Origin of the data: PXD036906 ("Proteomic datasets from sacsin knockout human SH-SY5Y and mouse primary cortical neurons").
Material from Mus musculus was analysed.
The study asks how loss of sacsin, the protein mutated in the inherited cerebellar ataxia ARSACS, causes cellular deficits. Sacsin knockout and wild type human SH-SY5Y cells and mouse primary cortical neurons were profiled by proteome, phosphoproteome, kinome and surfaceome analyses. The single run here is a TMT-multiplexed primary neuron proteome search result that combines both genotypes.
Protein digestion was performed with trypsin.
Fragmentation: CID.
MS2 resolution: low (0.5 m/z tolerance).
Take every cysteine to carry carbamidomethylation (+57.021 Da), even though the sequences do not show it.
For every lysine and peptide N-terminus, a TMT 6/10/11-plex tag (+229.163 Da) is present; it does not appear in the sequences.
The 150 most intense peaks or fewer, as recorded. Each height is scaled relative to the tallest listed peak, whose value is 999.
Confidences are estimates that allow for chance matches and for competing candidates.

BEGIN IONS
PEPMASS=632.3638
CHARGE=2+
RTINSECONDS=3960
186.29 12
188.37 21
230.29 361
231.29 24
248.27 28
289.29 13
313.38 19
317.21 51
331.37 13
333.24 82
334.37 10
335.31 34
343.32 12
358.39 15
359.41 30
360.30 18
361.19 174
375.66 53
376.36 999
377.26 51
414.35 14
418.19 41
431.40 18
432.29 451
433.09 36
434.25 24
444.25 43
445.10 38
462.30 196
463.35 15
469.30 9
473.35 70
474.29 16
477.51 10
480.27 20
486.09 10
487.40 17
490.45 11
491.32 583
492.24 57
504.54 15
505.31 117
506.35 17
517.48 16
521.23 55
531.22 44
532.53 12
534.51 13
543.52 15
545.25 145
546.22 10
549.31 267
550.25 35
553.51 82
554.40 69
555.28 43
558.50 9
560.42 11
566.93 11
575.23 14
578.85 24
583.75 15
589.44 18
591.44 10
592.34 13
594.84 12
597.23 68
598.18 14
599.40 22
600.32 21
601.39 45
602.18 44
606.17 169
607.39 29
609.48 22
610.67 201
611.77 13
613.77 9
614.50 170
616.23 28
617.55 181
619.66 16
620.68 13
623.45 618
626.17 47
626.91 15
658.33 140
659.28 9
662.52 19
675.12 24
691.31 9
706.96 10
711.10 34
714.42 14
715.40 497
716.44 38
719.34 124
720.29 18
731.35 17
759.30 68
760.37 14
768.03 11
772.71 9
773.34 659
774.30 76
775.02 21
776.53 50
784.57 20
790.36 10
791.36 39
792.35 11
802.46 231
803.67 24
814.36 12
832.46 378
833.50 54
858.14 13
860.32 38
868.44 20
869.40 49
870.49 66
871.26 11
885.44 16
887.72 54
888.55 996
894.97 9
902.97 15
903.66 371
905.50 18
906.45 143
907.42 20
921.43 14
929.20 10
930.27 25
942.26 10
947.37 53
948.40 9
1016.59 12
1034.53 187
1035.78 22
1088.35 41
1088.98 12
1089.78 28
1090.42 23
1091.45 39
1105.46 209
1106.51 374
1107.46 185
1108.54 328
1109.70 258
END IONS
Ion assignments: y1 +K at 376.36 | y2 +D at 491.32 | y3 +D at 606.17 | y4 +I at 719.34 | y5 +L at 832.46 | y6 +D at 947.37 | b1 +S at 317.21 | b2 +D at 432.29 | b3 +L at 545.25 | b4 +I at 658.33 | b5 +D at 773.34 | b6 +D at 888.55 | y2-H2O at 473.35 | b6-H2O at 870.49 | p-H2O^2 at 623.45 | y1 13C at 377.26 | y2-H2O 13C at 474.29 | y2 13C at 492.24 | b3 13C at 546.22 | b4 13C at 659.28 | y4 13C at 720.29 | b5 13C at 774.30 | y5 13C at 833.50 | y6 13C at 948.40
Proposed peptides: {"SDLIDDK": 0.50, "SDLLDDK": 0.50}
Leucine and isoleucine cannot be told apart here.